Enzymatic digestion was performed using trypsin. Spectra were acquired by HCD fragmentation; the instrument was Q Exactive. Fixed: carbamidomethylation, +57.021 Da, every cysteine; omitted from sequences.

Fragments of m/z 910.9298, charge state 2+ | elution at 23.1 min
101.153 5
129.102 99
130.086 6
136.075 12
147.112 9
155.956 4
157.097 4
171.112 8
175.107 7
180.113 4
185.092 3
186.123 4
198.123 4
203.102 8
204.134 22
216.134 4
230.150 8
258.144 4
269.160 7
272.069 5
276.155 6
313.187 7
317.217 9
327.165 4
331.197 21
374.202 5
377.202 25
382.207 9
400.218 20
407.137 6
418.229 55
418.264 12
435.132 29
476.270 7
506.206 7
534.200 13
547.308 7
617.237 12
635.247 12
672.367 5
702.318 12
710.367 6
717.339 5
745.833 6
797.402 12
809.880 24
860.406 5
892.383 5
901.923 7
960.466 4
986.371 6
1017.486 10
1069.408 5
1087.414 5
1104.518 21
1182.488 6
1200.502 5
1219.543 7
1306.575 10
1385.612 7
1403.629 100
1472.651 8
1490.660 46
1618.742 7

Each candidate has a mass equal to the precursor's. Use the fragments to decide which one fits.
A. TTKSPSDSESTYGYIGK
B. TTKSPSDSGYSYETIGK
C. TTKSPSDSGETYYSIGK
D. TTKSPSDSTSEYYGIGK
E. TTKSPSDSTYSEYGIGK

Best fit: B
Number of matched b and y ions: 18 for A, 23 for B, 19 for C, 18 for D and 18 for E.

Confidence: 99%
Peak assignments:
ion	m/z
y1	147.112
y2	204.134
y3	317.217
y4	418.264
y5	547.308
y6	710.367
y7	797.402
y8	960.466
y9	1017.486
y10	1104.518
y11	1219.543
y12	1306.575
y13	1403.629
y13(2+)	702.318
y14	1490.660
y14(2+)	745.833
y15	1618.742
y15(2+)	809.880
y16(2+)	860.406
b2	203.102
b3	331.197
b4	418.229
b7	717.339
y1-H2O	129.102
y1-NH3	130.086
y2-H2O	186.123
y14-H2O	1472.651
b2-H2O	185.092
b3-H2O	313.187
b4-H2O	400.218
a2	175.107
precursor-H2O(2+)	901.923
int. IG	171.112
int. KS-H2O	198.123
int. KS	216.134
int. TK	230.150
immonium Y	136.075